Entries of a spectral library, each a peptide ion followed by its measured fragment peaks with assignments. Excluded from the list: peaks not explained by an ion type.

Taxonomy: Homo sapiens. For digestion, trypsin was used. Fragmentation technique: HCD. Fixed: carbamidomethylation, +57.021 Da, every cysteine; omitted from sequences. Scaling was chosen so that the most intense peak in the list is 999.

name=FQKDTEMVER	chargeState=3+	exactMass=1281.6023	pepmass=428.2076
idx | m/e | Rel. Int. | Ion
:--- | :--- | :--- | :---
1 | 120.081 | 999 | imm F
2 | 403.229 | 359 | y3
3 | 534.270 | 345 | y4
4 | 175.119 | 249 | y1
5 | 304.161 | 174 | y2
6 | 879.386 | 128 | y7
7 | 764.359 | 72 | y6
8 | 559.267 | 72 | y9-H2O^2
9 | 276.134 | 70 | b2
10 | 663.312 | 66 | y5
11 | 504.245 | 42 | y8^2
12 | 645.302 | 41 | y5-H2O
13 | 749.345 | 35 | b6
14 | 287.135 | 34 | y2-NH3
15 | 620.302 | 28 | b5
16 | 861.376 | 28 | y7-H2O
17 | 474.219 | 27 | internal KDTE
18 | 386.201 | 17 | y3-NH3
19 | 602.292 | 17 | b5-H2O
20 | 746.348 | 15 | y6-H2O
Confidence in the match: 99%

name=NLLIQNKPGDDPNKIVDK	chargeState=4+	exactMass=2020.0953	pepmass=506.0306
idx | m/e | Rel. Int. | Ion
:--- | :--- | :--- | :---
1 | 200.139 | 999 | a2
2 | 129.102 | 988 | y1-H2O
3 | 199.180 | 519 | internal LL-CO
4 | 147.113 | 390 | y1
5 | 407.245 | 381 | y7^2
6 | 1197.610 | 302 | y11
7 | 599.309 | 276 | y11^2
8 | 228.134 | 265 | b2
9 | 775.895 | 247 | y14-NH3^2
10 | 130.086 | 225 | y1-NH3
11 | 813.483 | 218 | y7
12 | 262.139 | 198 | y2
13 | 361.208 | 148 | y3
14 | 227.175 | 127 | internal LL
15 | 720.377 | 124 | y13^2
16 | 341.219 | 123 | b3
17 | 243.145 | 113 | internal NK
18 | 385.135 | 107 | internal PGDD
19 | 784.405 | 103 | y14^2
20 | 775.400 | 95 | y14-H2O^2
21 | 663.356 | 70 | y12^2
22 | 667.378 | 61 | internal PNKIVD
23 | 928.511 | 61 | y8
24 | 602.386 | 60 | y5
25 | 840.948 | 54 | y15^2
26 | 1100.561 | 45 | y10
27 | 1179.599 | 31 | y11-H2O
28 | 1043.535 | 19 | y9
29 | 1325.706 | 14 | y12
Confidence in the match: 99%

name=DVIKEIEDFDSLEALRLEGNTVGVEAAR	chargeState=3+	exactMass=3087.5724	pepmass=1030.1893
idx | m/e | Rel. Int. | Ion
:--- | :--- | :--- | :---
1 | 215.101 | 999 | b2
2 | 943.505 | 932 | y18^2 13C
3 | 585.321 | 650 | b5
4 | 187.107 | 642 | a2
5 | 1196.089 | 615 | y22^2
6 | 1308.646 | 612 | y24-NH3^2
7 | 1317.152 | 583 | y24^2
8 | 1252.632 | 546 | y23^2
9 | 943.006 | 535 | y18^2
10 | 1131.567 | 361 | y21^2
11 | 175.118 | 328 | y1
12 | 328.185 | 322 | b3
13 | 120.080 | 255 | imm F
14 | 698.405 | 236 | b6
15 | 778.928 | 230 | y15^2 13C
16 | 371.227 | 215 | internal IKE
17 | 567.310 | 202 | b5-H2O
18 | 778.427 | 194 | y15^2
19 | 317.191 | 171 | y3
20 | 456.280 | 104 | b4
21 | 827.446 | 94 | b7
22 | 1215.627 | 87 | y12
23 | 602.324 | 70 | y6
24 | 353.216 | 64 | internal IKE-H2O
25 | 500.269 | 63 | internal KEIE
26 | 686.366 | 56 | y13^2
27 | 557.326 | 50 | a5
28 | 670.411 | 49 | a6
29 | 701.392 | 40 | y7
30 | 484.312 | 38 | internal IKEI
Confidence in the match: 99%

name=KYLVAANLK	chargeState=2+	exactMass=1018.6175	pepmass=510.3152
idx | m/e | Rel. Int. | Ion
:--- | :--- | :--- | :---
1 | 129.102 | 999 | y1-H2O
2 | 728.466 | 302 | y7
3 | 136.076 | 272 | imm Y
4 | 147.113 | 268 | y1
5 | 891.530 | 229 | y8
6 | 615.381 | 174 | y6
7 | 516.314 | 136 | y5
8 | 445.276 | 67 | y4
9 | 308.196 | 66 | y6^2
10 | 374.240 | 64 | y3
11 | 760.437 | 30 | b7
Confidence in the match: 99%

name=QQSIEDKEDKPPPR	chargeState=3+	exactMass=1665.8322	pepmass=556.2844
idx | m/e | Rel. Int. | Ion
:--- | :--- | :--- | :---
1 | 466.278 | 999 | y4
2 | 550.281 | 456 | prec-H2O^3
3 | 705.865 | 371 | y12^2
4 | 233.642 | 260 | y4^2
5 | 369.225 | 241 | y3
6 | 605.807 | 234 | y10^2
7 | 240.098 | 214 | b2-NH3
8 | 173.128 | 204 | internal SI-CO
9 | 594.372 | 177 | y5
10 | 483.772 | 175 | y8^2
11 | 175.119 | 143 | y1
12 | 592.283 | 140 | b10-H2O^2
13 | 709.398 | 128 | y6
14 | 596.802 | 111 | y10-H2O^2
15 | 838.443 | 107 | y7
16 | 683.299 | 107 | b6-H2O
17 | 327.130 | 106 | b3-NH3
18 | 662.349 | 85 | y11^2
19 | 239.114 | 82 | b2-H2O
20 | 201.123 | 77 | internal SI
21 | 373.172 | 65 | internal EDK
22 | 1056.457 | 55 | b9-NH3
23 | 761.383 | 47 | y13-NH3^2
24 | 355.162 | 42 | internal EDK-H2O
25 | 1055.468 | 38 | b9-H2O
26 | 811.392 | 36 | b7-H2O
27 | 1210.607 | 30 | y10
28 | 941.415 | 30 | b8-NH3
29 | 966.537 | 25 | y8
30 | 1081.563 | 23 | y9
31 | 1184.547 | 21 | b10-NH3
Confidence in the match: 99%